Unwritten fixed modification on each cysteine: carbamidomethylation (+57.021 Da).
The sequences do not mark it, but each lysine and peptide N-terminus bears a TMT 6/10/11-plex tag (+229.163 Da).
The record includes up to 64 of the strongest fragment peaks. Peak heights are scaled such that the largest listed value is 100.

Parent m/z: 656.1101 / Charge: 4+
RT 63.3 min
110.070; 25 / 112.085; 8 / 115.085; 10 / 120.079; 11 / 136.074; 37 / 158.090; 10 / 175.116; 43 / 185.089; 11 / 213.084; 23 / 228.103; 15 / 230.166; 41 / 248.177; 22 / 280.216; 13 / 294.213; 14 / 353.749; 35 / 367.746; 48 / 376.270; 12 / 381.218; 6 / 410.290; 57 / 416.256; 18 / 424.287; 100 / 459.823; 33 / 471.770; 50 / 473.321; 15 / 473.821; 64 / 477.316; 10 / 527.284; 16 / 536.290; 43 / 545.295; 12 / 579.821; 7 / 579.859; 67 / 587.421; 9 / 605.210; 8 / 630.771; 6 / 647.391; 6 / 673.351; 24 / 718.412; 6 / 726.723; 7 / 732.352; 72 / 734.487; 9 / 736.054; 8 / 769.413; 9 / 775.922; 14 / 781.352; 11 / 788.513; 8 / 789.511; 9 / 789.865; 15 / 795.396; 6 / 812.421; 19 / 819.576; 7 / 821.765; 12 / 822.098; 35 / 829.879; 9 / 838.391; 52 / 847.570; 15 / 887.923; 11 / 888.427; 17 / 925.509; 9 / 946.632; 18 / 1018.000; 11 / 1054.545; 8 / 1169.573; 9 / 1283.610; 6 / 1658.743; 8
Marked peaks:
* 112.085 = imm(R-17)
* 120.079 = imm(F)
* 136.074 = imm(Y)
* 158.090 = y1-17
* 175.116 = y1
* 185.089 = int(PD-28)
* 213.084 = int(PD)
* 230.166 = cleaved tag
* 294.213 = b1(2+)
* 367.746 = b2(2+)
* 416.256 = y3
* 424.287 = b3(2+)
* 471.770 = y7(2+)
* 473.821 = b4(2+)
* 527.284 = y4-18
* 536.290 = y8(2+)
* 545.295 = y4
* 579.859 = b6(2+)
* 587.421 = b1
* 605.210 = int(PDYND)
* 673.351 = y5
* 718.412 = b8(2+)
* 732.352 = y11(2+)
* 734.487 = b2
* 736.054 = b14(3+)
* 775.922 = b9(2+)
* 781.352 = y12-17(2+)
* 789.865 = y12(2+)
* 812.421 = y6-17
* 819.576 = a3
* 829.879 = y13-17(2+)
* 838.391 = y13(2+)
* 847.570 = b3
* 887.923 = y14(2+)
* 888.427 = y14(2+)+i
* 925.509 = y7-17
* 946.632 = b4
* 1018.000 = y16(2+)
* 1054.545 = y8-17
* 1169.573 = y9-17
* 1283.610 = y10-17
* 1658.743 = y13-17
Top candidate: KFLVPDYNDEIRQEQLR (very high)
Mods: only the fixed ones; Formula: C112[13C]8H191N29[15N]2O34; Mass error: -10.1 ppm; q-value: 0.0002; Precursor neutral mass: 2620.411 Da; Order taken from the database: Y7-N8, I11-R12, Q15-L16

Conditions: In terms of species, the sample is from Mus musculus. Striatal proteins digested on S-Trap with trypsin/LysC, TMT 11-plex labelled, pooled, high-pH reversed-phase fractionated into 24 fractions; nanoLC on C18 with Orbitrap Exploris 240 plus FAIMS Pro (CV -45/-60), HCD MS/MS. Recorded for this sample: run type: fraction series; material: striatum; mixed conditions: vehicle + L-dopa and sitagliptin + L-dopa; fraction: fraction 11. Protease used: trypsin. Recorded with HCD fragmentation (instrument: Orbitrap Exploris 240).